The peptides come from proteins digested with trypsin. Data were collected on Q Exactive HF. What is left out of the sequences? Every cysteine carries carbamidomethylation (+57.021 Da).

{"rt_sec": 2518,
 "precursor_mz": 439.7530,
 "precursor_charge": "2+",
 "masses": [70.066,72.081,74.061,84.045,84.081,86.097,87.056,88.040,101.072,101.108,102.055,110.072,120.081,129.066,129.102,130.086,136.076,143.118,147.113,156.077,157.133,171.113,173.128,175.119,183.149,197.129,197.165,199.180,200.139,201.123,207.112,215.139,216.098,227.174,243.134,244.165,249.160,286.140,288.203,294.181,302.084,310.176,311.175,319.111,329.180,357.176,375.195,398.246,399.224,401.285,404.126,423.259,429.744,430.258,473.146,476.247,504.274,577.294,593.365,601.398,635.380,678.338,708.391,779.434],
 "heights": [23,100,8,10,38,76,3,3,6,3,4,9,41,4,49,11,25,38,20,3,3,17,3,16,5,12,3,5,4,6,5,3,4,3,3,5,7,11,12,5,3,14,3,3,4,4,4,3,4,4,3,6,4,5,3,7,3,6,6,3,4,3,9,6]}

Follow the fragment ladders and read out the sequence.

The neutral mass calculated from the precursor m/z 439.7530 and charge 2+ is 877.491 Da.

y fragments, read from the C-terminus, starting with one water and one proton (19.018):
y1 147.113: +128.095 = K
y2 310.176: +163.063 = Y
y3 423.259: +113.083 = L/I
y5 593.365: +170.106 = a mass that would fit A + V, or G + L/I
y6 708.391: +115.026 = D
y7 779.434: +71.043 = A
End of the y ladder to MH+: 99.06 = V

b ladder (N-terminus first), start = proton (1.007):
b2 171.113: +170.106 = a mass that would fit A + V, or G + L/I
b3 286.140: +115.027 = D

Putting the steps together: VAD[170.106 Da]LYK. This is not a full sequence. Read L as L or I.

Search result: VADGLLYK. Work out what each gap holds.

170.106 Da is GL, whose residues add up to 170.106.
Its calculated mass is 877.491 Da, and the precursor gives 877.491.

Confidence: 99%
What each peak is:
  147.113 y1
  310.176 y2
  423.259 y3
  593.365 y5
  708.391 y6
  779.434 y7
  171.113 b2
  286.140 b3
  129.102 y1-H2O
  130.086 y1-NH3
  143.118 a2
  199.180 internal LL-CO
  227.174 internal LL
  357.176 internal ADGL
  399.224 internal DGLL
  72.081 immonium V
  84.081 immonium K-NH3
  86.097 immonium L/I
  88.040 immonium D
  101.108 immonium K
  136.076 immonium Y